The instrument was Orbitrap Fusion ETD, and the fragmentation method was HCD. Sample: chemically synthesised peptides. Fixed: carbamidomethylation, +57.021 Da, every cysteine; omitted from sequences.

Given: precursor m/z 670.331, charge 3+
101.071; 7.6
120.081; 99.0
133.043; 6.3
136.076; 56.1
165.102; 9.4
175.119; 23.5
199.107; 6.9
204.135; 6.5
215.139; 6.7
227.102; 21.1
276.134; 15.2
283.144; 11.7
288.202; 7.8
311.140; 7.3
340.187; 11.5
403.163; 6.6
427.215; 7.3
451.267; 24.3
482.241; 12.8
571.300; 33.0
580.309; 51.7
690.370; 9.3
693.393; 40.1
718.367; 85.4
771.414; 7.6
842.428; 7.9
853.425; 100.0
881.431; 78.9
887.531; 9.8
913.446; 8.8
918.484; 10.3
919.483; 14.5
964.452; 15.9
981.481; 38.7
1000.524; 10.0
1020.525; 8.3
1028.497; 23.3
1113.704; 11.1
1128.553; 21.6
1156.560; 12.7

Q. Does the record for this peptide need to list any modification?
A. Nope.

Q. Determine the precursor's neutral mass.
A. Evaluating 3 × (m/z − 1.00728) gives 2007.971 Da.

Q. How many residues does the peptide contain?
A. 14 residues long.

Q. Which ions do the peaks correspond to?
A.
y6 853.425
imm F 120.081
b5 718.367
b6 881.431
imm Y 136.076
y4 580.309
y5 693.393
y7 981.481
b4 571.300
y3 451.267
y1 175.119
b7 1028.497
y8 1128.553
y7-NH3 964.452
FQ internal 276.134
y7-H2O²⁺ 482.241
b8 1156.560
FY-CO internal 283.144
a5 690.370
y2 288.202
imm Q 101.071
y6²⁺ 427.215
FY internal 311.140
CIE internal 403.163
imm C(cam) 133.043

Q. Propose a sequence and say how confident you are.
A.
  RDWLFYFQCIEYIR | almost certain, 99%

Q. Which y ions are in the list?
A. y1, y2, y3, y4, y5, y6, y7 and y8.